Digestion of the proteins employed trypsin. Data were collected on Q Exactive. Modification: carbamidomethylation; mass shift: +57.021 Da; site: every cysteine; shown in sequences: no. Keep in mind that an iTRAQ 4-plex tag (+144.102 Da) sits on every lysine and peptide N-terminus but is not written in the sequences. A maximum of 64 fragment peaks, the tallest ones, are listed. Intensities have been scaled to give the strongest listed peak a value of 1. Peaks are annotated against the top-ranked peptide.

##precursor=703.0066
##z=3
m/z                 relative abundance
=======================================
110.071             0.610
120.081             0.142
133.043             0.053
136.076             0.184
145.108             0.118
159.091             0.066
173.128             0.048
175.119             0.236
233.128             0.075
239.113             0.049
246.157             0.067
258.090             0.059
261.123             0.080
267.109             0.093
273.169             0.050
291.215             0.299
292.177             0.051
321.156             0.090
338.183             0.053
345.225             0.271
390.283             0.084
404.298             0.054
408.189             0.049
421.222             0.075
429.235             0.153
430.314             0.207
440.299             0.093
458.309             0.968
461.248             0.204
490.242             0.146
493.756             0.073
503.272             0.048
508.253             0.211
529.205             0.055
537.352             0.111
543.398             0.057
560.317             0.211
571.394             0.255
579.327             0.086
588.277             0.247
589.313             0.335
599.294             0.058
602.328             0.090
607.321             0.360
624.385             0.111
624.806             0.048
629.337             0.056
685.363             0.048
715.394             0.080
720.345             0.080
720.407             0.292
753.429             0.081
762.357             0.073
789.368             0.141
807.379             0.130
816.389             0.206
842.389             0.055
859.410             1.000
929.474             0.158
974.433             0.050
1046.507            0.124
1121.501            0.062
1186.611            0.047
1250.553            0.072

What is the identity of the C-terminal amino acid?
R, arginine.

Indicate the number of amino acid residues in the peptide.
15 residues in total.

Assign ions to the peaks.
175.119 y1 +R
338.183 y2 +Y
599.294 y4 +FN
762.357 y5 +Y
859.410 y6 +P
974.433 y7 +D
1121.501 y8 +F
1250.553 y9 +E
292.177 b1 +F
421.222 b2 +E
508.253 b3 +S
607.321 b4 +V
720.407 b5 +I
429.235 b6(2+) +H
493.756 b7(2+) +E
624.806 b9(2+) +FD
321.156 y2-17
842.389 y6-17
490.242 b3-18
589.313 b4-18
579.327 a4
233.128 int PY-28
239.113 int HE-28
261.123 int PY
267.109 int HE
408.189 int PYF
529.205 int HEFD
110.071 imm(H)
120.081 imm(F)
136.076 imm(Y)
145.108 cleaved tag

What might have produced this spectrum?
FESVIHEFDPYFNYR (near certain)